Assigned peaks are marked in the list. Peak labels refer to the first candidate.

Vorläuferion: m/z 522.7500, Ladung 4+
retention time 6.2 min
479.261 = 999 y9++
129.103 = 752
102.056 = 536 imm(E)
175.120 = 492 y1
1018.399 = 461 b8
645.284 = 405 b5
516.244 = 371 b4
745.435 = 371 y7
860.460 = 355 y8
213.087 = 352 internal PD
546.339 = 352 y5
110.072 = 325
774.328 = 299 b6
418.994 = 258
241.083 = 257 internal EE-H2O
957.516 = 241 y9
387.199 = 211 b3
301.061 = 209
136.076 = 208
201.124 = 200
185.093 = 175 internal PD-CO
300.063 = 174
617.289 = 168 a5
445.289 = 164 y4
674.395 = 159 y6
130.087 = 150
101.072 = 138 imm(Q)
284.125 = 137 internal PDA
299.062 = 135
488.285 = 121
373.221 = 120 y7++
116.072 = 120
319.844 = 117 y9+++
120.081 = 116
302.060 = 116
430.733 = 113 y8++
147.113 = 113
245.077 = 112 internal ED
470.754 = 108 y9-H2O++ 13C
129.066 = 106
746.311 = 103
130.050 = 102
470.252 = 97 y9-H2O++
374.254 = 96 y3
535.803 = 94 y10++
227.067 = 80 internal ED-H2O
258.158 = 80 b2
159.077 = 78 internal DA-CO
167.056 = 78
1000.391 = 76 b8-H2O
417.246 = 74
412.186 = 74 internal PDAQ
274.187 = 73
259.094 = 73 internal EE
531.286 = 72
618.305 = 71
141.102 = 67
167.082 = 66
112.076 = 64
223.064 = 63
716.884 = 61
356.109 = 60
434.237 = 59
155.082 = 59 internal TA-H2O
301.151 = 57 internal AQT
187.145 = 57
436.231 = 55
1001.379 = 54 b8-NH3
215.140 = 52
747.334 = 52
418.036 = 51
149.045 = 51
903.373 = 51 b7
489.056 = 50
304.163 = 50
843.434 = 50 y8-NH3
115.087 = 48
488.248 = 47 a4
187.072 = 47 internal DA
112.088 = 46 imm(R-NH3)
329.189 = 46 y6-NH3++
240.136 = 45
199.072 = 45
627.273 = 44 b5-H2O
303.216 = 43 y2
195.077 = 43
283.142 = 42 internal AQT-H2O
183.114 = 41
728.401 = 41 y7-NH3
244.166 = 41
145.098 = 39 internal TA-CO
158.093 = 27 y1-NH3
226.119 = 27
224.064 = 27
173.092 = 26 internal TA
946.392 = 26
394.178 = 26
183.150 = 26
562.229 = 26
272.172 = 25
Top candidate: RTEEEEEDLPDAQTAAKR 0.99
Formula: C84H138N26O36; Cleavages seen: 16 of 17; Protein: Regulator of G-protein signaling 10 (RGS10, O43665); Location: 157-174; Measured neutral mass: 2086.971 Da; Order not shown by the fragments: R1-T2

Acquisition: The origin of the sample is Homo sapiens. Sample conditions: material: peripheral blood mononuclear cells; treatment: inflammatory stimulation; extract: cytoplasmic protein fraction; method: Q Exactive, shotgun LC-MS/MS. Proteins were subjected to digestion with trypsin. Fragmented by HCD.